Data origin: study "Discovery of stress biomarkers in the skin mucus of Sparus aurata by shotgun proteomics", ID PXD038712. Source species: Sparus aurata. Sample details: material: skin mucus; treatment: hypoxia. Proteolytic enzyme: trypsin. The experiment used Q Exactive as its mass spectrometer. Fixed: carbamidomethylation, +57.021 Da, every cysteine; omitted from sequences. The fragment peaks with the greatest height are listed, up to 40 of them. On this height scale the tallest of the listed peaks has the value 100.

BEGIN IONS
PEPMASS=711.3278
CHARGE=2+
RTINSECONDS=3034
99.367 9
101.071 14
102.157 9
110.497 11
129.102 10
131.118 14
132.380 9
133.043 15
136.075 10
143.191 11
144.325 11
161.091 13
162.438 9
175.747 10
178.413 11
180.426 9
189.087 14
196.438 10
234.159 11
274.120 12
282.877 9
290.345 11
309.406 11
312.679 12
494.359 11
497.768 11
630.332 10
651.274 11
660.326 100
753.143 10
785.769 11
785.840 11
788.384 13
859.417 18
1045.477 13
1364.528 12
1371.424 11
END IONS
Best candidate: TSSTADAQPAWMR [0.90]
Chemical formula: C59H92N18O21S
Bond coverage: 5 of 12
Neutral mass: 1420.641 Da
Order not fixed by the main ion series: T1-S2, S3-T4, A5-D6, P9-R13
Marked peaks: 101.071 Q immonium, 161.091 a2, 189.087 b2, 660.326 y5, 788.384 y6, 859.417 y7, 1045.477 y9